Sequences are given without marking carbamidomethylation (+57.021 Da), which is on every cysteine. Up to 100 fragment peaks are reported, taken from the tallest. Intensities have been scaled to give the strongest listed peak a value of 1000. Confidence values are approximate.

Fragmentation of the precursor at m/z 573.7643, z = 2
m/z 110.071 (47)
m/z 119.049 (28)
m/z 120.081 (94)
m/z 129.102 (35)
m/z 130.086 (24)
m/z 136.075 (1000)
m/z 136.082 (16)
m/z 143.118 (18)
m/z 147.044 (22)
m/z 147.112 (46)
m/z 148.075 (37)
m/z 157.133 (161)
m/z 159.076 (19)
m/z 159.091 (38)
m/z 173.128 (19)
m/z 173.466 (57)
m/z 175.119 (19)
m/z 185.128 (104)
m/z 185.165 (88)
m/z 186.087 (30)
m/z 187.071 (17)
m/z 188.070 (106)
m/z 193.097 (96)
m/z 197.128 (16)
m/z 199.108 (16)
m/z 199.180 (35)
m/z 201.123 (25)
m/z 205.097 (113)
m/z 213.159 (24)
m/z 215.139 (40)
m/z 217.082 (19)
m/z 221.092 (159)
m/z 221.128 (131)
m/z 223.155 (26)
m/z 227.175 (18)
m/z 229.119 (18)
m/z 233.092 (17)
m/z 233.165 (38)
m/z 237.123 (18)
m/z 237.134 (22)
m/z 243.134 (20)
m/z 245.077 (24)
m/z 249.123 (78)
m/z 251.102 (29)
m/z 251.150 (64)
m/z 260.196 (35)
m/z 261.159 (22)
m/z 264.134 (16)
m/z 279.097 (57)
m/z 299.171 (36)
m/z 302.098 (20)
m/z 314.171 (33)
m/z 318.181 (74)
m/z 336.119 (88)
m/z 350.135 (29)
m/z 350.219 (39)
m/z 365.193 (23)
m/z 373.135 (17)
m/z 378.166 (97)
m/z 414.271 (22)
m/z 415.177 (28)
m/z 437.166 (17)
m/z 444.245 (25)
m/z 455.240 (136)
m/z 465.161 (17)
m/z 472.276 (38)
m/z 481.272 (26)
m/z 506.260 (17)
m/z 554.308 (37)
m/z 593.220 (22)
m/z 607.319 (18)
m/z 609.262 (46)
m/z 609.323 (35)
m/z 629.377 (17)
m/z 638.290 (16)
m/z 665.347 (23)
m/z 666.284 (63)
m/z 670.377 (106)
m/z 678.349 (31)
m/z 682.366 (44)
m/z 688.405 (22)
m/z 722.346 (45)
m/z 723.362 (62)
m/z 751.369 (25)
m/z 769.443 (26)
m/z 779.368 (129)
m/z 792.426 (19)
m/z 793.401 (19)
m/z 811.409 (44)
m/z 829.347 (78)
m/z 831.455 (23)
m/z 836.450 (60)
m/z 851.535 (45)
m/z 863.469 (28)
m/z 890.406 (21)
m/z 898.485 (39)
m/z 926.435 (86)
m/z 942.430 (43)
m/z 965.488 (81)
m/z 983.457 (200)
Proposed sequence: YGDEQVHIW [99%]
Mods: none; Elemental formula: C53H71N13O16; Monoisotopic mass: 1145.5142 Da; Precursor mass error: -0.1 ppm; Bond coverage: 8 of 8; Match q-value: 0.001; Precursor neutral mass: 1145.514 Da; Residues the ladder does not order: none
Fragment matches: imm Y at 136.075, y8+ at 983.457, b2+ at 221.092, y3+ at 455.240, y1+ at 205.097, a2+ at 193.097, b3+ at 336.119, y7+ at 926.435, b7+ at 829.347, y2+ at 318.181, internal-HI at 251.150, imm H at 110.071, y6+ at 811.409, y5+ at 682.366, b8+ at 942.430, internal-VHI at 350.219, imm W at 159.091, y4+ at 554.308, b7++ at 415.177, internal-HI-CO at 223.155, internal-DE at 245.077, internal-QVH at 365.193, internal-VH at 237.134, b5+ at 593.220, internal-GDE at 302.098, y6-H2O+ at 793.401, internal-DE-CO at 217.082, internal-DEQ at 373.135, a4+ at 437.166, b4+ at 465.161

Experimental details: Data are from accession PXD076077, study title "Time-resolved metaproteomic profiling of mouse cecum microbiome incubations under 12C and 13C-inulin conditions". Proteins were digested with trypsin. Spectra were acquired by HCD fragmentation; the instrument was Orbitrap Fusion.